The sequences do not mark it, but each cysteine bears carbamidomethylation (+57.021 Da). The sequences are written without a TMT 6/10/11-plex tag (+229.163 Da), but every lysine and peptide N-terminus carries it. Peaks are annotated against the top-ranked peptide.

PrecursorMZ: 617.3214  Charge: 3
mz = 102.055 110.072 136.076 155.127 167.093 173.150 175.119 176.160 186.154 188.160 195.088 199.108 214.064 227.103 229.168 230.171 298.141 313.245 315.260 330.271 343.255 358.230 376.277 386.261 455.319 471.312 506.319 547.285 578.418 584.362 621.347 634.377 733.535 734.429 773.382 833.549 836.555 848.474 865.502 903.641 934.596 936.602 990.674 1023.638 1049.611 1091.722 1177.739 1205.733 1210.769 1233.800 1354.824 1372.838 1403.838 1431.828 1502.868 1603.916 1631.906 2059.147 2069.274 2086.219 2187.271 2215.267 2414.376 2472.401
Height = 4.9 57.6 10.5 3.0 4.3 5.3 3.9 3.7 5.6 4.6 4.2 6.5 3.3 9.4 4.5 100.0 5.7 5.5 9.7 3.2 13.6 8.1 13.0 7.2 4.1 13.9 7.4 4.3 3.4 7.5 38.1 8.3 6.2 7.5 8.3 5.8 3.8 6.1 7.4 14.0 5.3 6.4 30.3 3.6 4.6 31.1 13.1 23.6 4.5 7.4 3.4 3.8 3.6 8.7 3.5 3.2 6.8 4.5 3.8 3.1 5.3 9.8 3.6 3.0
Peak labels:
mz,ion
175.119,y1 +R
547.285,y5
773.382,y7 +PE
358.230,b1 +Q
471.312,b2 +I
634.377,b3 +Y
102.055,E immonium
136.076,Y immonium
230.171,tag ion
Candidate sequences:
#1 QIYLSENPEETAAR [high]
Modified residues: only the fixed ones | Elemental formula: C77[13C]4H129N20[15N]O28 | Calculated mass: 1848.9420 Da | Matched intensity: 25% | Cleavages seen: 6 of 13 | Taxon: Homo sapiens | Residues the ladder does not order: L4-N7, P8-E9, E10-A13

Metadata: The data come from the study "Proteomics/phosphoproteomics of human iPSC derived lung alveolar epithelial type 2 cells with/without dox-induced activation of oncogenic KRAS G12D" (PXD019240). Derived from Homo sapiens. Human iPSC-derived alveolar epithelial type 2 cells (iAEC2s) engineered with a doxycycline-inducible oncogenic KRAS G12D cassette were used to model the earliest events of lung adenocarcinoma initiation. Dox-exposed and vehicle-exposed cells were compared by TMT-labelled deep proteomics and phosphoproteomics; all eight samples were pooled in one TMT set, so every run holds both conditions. Recorded for this sample: strain: iPSC line with NKX2-1 GFP and SFTPC tdTomato reporters; material: iPSC-derived alveolar epithelial type 2 cells; genotype: doxycycline-inducible KRAS G12D in AAVS1; extract: whole proteome; tmt mix: doxycycline vs vehicle. The peptides result from digestion with trypsin. Mass spectrometer: Q Exactive HF-X. The peak lists were processed by MaxQuant, which moves fragments of known charge to their 1+ m/z.